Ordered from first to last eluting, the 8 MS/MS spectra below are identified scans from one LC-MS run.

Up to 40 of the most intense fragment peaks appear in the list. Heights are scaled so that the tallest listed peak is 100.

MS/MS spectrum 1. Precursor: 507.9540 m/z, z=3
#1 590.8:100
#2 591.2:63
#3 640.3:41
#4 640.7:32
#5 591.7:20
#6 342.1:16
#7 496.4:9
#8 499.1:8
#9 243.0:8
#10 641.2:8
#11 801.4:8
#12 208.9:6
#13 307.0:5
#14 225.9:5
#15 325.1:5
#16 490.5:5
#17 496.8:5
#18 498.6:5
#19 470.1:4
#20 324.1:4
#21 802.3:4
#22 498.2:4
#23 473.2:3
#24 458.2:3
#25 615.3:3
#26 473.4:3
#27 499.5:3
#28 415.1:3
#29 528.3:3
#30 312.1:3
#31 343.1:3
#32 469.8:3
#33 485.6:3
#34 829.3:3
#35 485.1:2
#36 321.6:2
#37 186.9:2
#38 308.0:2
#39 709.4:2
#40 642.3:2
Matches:
- NKVPALQENPQKR 0.90
Mass error: -1.4 ppm | Share of listed intensity explained: 41% | Bond coverage: 3 of 12 | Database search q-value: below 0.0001 | Order not shown by the fragments: N1-K2, P4-N9, P10-R13
Fragment ions: y4 at 528.3; y10^2+ at 590.8; y11^2+ at 640.3; b2 at 243.0; b3 at 342.1

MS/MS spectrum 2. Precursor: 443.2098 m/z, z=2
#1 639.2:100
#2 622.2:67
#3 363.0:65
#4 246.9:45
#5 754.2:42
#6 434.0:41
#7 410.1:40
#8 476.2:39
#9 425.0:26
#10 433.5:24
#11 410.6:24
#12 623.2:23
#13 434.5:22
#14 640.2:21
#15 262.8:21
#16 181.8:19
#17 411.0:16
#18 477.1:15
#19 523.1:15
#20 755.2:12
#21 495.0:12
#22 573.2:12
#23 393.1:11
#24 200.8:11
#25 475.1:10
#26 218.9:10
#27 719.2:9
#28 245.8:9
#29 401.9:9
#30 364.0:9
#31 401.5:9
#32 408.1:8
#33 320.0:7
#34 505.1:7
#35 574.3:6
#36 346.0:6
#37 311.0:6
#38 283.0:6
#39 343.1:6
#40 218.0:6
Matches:
- MDYISTR 0.95
Mass error: -1.3 ppm | Share of listed intensity explained: 66% | Bond coverage: 4 of 6 | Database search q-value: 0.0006 | Order not shown by the fragments: S5-R7
Fragment ions: y3 at 363.0; y4 at 476.2; y5 at 639.2; y5^2+ at 320.0; y6 at 754.2; b2 at 246.9; b3 at 410.1; b4 at 523.1; y3-NH3 at 346.0; y5-NH3 at 622.2; y5-H2O^2+ at 311.0; b4-H2O at 505.1; prec-H2O^2+ at 434.0; y3 M+1 at 364.0; y4 M+1 at 477.1; y5-NH3 M+1 at 623.2; y5 M+1 at 640.2; y6 M+1 at 755.2

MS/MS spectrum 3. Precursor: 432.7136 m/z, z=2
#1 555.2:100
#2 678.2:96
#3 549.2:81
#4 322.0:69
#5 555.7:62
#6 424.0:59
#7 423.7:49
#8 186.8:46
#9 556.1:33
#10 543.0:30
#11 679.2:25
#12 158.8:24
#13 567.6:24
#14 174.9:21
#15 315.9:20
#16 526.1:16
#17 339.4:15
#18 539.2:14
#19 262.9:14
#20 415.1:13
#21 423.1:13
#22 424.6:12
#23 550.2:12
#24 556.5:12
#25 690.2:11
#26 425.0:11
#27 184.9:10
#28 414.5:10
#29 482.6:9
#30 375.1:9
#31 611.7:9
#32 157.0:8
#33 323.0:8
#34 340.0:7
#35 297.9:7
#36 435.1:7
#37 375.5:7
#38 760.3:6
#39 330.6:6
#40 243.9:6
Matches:
- DAENIFR 0.98
Mass error: -1.3 ppm | Share of listed intensity explained: 57% | Bond coverage: 6 of 6 | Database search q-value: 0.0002 | Order not shown by the fragments: none
Fragment ions: y1 at 174.9; y2 at 322.0; y3 at 435.1; y4 at 549.2; y5 at 678.2; y5^2+ at 339.4; y6^2+ at 375.1; b2 at 186.8; b3 at 315.9; b5 at 543.0; b6 at 690.2; y1-H2O at 157.0; y5-H2O^2+ at 330.6; b3-H2O at 297.9; b5-NH3 at 526.1; a2 at 158.8; prec-H2O^2+ at 424.0; y4 M+1 at 550.2; y5 M+1 at 679.2

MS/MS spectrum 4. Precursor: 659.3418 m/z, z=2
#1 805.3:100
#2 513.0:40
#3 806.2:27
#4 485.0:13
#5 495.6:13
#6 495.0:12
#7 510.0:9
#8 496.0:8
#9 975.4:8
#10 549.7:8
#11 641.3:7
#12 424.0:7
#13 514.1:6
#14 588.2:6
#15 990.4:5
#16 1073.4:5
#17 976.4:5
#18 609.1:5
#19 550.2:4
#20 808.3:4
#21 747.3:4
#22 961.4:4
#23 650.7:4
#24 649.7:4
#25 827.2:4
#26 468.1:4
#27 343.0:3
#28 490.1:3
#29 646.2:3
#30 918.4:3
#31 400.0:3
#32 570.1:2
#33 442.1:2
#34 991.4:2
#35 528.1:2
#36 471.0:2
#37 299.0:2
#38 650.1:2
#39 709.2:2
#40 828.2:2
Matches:
- AAAEGIPVVGYDR 0.99
Mass error: -2.6 ppm | Share of listed intensity explained: 70% | Bond coverage: 6 of 12 | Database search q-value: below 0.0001 | Order not shown by the fragments: A3-E4, P7-V8, G10-R13
Fragment ions: y4 at 510.0; y5 at 609.1; y7 at 805.3; y8 at 918.4; y9 at 975.4; y11^2+ at 588.2; b4 at 343.0; b5 at 400.0; b6 at 513.0; b8 at 709.2; b9 at 808.3; b6-H2O at 495.0; a6 at 485.0; b6 M+1 at 514.1; y7 M+1 at 806.2; y9 M+1 at 976.4

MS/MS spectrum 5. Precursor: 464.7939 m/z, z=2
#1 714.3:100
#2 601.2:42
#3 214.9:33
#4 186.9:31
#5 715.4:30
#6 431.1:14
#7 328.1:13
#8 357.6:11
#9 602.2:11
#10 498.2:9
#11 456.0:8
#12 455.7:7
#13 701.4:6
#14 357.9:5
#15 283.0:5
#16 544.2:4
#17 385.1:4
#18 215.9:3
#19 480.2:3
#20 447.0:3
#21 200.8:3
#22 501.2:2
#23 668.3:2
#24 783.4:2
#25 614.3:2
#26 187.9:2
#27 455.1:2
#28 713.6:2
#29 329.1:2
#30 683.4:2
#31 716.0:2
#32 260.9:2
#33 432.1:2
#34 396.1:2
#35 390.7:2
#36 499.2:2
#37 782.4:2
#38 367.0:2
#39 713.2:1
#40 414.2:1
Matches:
- TLIGLGLNK 0.99
Mass error: -2.2 ppm | Share of listed intensity explained: 84% | Bond coverage: 6 of 8 | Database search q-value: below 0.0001 | Order not shown by the fragments: T1-L2, G6-L7
Fragment ions: y4 at 431.1; y5 at 544.2; y6 at 601.2; y7 at 714.3; y7^2+ at 357.6; b2 at 214.9; b3 at 328.1; b4 at 385.1; b5 at 498.2; b7 at 668.3; b8 at 782.4; b5-H2O at 480.2; a2 at 186.9; prec-H2O^2+ at 455.7; y4 M+1 at 432.1; b5 M+1 at 499.2; y6 M+1 at 602.2; y7 M+1 at 715.4

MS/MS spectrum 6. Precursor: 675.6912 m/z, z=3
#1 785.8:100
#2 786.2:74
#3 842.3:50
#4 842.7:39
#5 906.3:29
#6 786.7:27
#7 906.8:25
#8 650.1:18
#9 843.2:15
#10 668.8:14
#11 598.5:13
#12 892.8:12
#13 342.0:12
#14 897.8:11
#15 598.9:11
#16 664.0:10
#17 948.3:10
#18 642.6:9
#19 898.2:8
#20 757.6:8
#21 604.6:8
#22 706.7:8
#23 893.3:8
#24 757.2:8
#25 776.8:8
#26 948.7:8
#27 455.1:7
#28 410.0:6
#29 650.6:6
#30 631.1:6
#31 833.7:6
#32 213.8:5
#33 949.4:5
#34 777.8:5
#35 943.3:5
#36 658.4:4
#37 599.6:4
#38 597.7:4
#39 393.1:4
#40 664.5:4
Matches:
- VNQIGTLTETLDAVNTAHK 0.90
Mass error: -1.0 ppm | Share of listed intensity explained: 31% | Bond coverage: 5 of 18 | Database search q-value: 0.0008 | Order not shown by the fragments: V1-N2, T6-L7, T8-K19
Fragment ions: y12^2+ at 650.1; y14^2+ at 757.6; y15^2+ at 786.2; y16^2+ at 842.3; y17^2+ at 906.3; b3 at 342.0

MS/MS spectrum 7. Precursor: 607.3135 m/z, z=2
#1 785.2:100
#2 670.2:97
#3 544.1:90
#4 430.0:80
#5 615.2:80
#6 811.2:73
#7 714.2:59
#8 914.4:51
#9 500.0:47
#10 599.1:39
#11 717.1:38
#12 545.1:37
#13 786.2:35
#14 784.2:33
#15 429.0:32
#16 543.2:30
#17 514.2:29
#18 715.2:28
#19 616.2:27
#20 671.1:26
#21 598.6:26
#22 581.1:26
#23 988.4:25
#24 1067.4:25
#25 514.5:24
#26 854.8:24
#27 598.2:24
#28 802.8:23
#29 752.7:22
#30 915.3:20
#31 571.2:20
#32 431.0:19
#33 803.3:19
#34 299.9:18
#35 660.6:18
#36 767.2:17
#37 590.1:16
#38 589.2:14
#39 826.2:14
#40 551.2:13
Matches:
- DALEAVANPWK 0.99
Mass error: -1.2 ppm | Share of listed intensity explained: 74% | Bond coverage: 8 of 10 | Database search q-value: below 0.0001 | Order not shown by the fragments: D1-A2, P9-W10
Fragment ions: y3 at 430.0; y4 at 544.1; y5 at 615.2; y6 at 714.2; y7 at 785.2; y8 at 914.4; y9^2+ at 514.2; b3 at 299.9; b4 at 429.0; b5 at 500.0; b6 at 599.1; b7 at 670.2; b8 at 784.2; b10 at 1067.4; b6-H2O at 581.1; b8-NH3 at 767.2; a6 at 571.2; prec-H2O^2+ at 598.2; y3 M+1 at 431.0; y4 M+1 at 545.1; y5 M+1 at 616.2; b7 M+1 at 671.1; y6 M+1 at 715.2; y7 M+1 at 786.2; y8 M+1 at 915.3

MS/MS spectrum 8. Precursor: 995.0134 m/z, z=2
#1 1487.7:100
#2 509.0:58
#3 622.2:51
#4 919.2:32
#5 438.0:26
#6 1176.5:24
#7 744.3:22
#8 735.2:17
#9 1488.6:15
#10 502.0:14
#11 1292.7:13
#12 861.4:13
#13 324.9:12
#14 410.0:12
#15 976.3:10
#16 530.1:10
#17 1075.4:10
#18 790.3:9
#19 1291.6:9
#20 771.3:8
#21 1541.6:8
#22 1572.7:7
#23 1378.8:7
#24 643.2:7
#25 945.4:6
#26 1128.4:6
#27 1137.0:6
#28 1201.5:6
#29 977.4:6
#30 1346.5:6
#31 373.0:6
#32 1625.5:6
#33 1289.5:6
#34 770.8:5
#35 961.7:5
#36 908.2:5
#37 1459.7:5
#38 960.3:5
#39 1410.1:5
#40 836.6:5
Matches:
- ADTDVPTLTDVAFILAGNR 0.99
Mass error: -4.6 ppm | Share of listed intensity explained: 46% | Bond coverage: 9 of 18 | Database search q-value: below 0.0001 | Order not shown by the fragments: A1-V5, P6-T7, D10-V11, A16-R19
Fragment ions: y5 at 530.1; y6 at 643.2; y7 at 790.3; y8 at 861.4; y10 at 1075.4; y11 at 1176.5; y12 at 1289.5; y14 at 1487.7; y14^2+ at 744.3; b5 at 502.0; b11 at 1128.4; b13 at 1346.5; b14 at 1459.7; b15 at 1572.7; y14-H2O^2+ at 735.2; y14 M+1 at 1488.6

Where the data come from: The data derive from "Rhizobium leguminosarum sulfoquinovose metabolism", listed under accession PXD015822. This sample is of Rhizobium cf. leguminosarum origin. Sample conditions: material: whole cell lysate; treatment: sulfoquinovose. Protease used: trypsin. Spectra were acquired by CID fragmentation; the instrument was LTQ Orbitrap Elite. Fragment tolerance: 0.5 m/z.